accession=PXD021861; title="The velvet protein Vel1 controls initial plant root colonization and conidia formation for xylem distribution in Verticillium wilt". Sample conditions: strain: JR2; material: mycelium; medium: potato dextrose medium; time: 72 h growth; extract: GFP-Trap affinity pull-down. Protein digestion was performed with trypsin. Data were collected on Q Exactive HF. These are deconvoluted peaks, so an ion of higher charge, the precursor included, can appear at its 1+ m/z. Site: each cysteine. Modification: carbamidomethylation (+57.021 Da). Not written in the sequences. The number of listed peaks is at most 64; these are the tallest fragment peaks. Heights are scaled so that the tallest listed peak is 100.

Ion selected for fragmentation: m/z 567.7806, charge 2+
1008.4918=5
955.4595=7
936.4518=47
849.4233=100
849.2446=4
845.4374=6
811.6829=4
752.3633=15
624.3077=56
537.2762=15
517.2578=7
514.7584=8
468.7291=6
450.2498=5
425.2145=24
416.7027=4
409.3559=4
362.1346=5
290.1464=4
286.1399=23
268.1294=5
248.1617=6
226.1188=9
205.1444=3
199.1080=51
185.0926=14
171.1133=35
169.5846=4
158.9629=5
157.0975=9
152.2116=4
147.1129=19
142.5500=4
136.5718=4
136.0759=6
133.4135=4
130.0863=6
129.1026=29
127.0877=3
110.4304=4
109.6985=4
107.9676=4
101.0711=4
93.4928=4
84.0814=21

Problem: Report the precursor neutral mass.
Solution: Result 1133.547 Da; calc: (m/z − 1.00728) × 2.

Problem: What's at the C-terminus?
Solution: Arginine, i.e. R.

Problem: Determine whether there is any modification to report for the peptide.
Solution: Negative.

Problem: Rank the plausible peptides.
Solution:
* TPSPQSSFAGR | 99%

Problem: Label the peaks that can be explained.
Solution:
101.0711 → Q immonium
157.0975 → internal PS-CO
171.1133 → a2
185.0926 → internal PS
199.1080 → b2
226.1188 → internal PQ
268.1294 → b3-H2O
286.1399 → b3
416.7027 → y8-NH3(2+)
425.2145 → y8(2+)
450.2498 → y4
468.7291 → y9(2+)
517.2578 → y10(2+)
537.2762 → y5
624.3077 → y6
752.3633 → y7
849.4233 → y8
936.4518 → y9